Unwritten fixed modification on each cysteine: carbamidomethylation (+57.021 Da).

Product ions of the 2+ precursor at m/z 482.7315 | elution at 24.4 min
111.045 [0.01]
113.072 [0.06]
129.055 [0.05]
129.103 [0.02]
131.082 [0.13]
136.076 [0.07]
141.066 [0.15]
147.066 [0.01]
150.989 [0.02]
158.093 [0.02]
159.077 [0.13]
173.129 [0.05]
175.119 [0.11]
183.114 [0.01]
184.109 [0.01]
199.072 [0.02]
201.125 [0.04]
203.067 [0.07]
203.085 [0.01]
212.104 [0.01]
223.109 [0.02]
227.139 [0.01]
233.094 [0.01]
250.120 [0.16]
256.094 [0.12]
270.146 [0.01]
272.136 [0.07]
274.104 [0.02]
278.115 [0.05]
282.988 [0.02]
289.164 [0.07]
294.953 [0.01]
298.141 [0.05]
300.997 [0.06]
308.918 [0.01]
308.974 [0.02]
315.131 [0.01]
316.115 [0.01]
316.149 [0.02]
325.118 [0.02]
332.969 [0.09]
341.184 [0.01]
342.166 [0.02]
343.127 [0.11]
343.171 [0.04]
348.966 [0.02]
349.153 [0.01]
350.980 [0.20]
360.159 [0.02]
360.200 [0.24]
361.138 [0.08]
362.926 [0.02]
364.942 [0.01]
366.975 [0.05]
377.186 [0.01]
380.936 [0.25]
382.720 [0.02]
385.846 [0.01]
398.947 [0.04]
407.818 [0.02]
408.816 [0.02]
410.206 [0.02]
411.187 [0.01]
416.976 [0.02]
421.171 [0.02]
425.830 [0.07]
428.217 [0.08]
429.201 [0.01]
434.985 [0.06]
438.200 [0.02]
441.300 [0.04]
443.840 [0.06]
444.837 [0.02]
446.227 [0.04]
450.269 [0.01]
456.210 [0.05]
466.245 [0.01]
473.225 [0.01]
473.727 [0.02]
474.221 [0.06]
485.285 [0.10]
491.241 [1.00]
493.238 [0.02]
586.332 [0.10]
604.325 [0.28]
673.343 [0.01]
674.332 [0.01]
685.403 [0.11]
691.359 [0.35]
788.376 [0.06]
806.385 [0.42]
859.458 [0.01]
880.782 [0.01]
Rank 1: GTDSIMANR (very strong)
Modifications: none
Molecular formula: C37H65N13O15S
Explained intensity: 62%
Backbone bonds with an ion: 7 of 8
Order taken from the database: G1-T2
Ion assignments:
mz,ion
131.082,a2
141.066,b2-H2O
158.093,y1-NH3
159.077,b2
173.129,internal-SI-CO
175.119,y1
183.114,internal-SI-H2O
201.125,internal-SI
203.067,internal-DS
203.085,internal-MA
256.094,b3-H2O
272.136,y2-NH3
274.104,b3
289.164,y2
298.141,internal-DSI-H2O
316.149,internal-DSI
343.127,b4-H2O
343.171,y3-NH3
360.200,y3
361.138,b4
446.227,a5
456.210,b5-H2O
473.727,prec-H2O++
474.221,b5
491.241,y4
604.325,y5
673.343,y6-H2O
674.332,y6-NH3
691.359,y6
788.376,y7-H2O
806.385,y7

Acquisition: Sample from Homo sapiens. Fragmentation was done with HCD.